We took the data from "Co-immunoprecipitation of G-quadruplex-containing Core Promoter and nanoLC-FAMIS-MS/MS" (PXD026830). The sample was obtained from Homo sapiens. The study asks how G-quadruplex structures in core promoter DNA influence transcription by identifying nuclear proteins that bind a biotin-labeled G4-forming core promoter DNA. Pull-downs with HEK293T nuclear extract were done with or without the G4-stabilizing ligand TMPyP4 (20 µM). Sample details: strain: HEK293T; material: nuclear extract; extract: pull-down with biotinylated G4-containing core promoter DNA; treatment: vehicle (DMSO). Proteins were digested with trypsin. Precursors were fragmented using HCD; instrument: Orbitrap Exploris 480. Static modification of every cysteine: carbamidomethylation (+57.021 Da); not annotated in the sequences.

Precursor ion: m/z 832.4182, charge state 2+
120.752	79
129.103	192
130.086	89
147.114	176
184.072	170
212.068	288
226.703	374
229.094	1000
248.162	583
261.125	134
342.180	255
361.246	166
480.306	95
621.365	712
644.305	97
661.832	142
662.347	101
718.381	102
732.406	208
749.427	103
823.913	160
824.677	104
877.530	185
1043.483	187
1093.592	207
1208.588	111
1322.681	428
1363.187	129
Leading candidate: NNLNDSEKQPYITK
Confidence in the match: very strong
PTMs: none; Monoisotopic mass: 1662.8213 Da; Cleavages seen: 9 of 13; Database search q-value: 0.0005; Source protein: High mobility group protein B3 (HMGB3, O15347); Termini: one end was not made by the enzyme; Order taken from the database: N4-D5, S6-E7, P10-Y11
Fragment ions: b2 (229.094), y5 (621.365), y2 (248.162), y11 (1322.681), b2-NH3 (212.068), b3 (342.180), y6-NH3 (732.406), y9 (1093.592), y1-H2O (129.103), b9 (1043.483), y7 (877.530), y1 (147.114), y3 (361.246), precursor-NH3++ (823.913), y11++ (661.832), PY internal (261.125), y6 (749.427), y12++ (718.381), y1-NH3 (130.086)